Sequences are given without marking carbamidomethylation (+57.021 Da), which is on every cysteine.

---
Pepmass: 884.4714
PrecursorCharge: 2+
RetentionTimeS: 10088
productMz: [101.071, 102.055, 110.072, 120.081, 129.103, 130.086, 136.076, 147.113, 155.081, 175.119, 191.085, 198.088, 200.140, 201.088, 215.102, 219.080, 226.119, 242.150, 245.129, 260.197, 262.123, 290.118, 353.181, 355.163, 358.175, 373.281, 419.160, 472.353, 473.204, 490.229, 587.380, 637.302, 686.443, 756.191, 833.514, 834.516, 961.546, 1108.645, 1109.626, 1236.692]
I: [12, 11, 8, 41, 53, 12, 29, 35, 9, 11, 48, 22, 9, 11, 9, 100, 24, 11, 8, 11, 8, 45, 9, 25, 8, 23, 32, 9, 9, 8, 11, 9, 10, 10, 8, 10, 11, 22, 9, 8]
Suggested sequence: M[Oxidation]AAELQFQFVDVLLK, probability 0.99
Monoisotopic mass: 1766.9277 Da
Precursor mass error: +0.3 ppm
Share of listed intensity explained: 79%
Backbone bonds with an ion: 12 of 14
Source protein: Pericentrin (PCNT, O95613)
Protein positions: 3036-3050
Taxon: Homo sapiens
Precursor neutral mass: 1766.928 Da
Order taken from the database: M1-A2, F7-Q8
Identified fragments: y1 = 147.113 | y2 = 260.197 | y3 = 373.281 | y4 = 472.353 | y5 = 587.380 | y6 = 686.443 | y7 = 833.514 | y9 = 1108.645 | y10 = 1236.692 | b2 = 219.080 | b3 = 290.118 | b4 = 419.160 | y1-18 = 129.103 | y1-17 = 130.086 | b2-64 = 155.081 | b3-64 = 226.119 | b4-64 = 355.163 | a2 = 191.085 | a3 = 262.123 | internal-AE = 201.088 | internal-VD = 215.102 | internal-LQ = 242.150 | internal-QFVD = 490.229 | imm. Q = 101.071 | imm. E = 102.055 | imm. F = 120.081

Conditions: The sample originates from Homo sapiens. Sample details: material: purified centrosomes; extract: centrosome fraction; method: nanoLC-MS/MS, Q Exactive. Proteolysis was carried out with trypsin. The fragments were produced by HCD.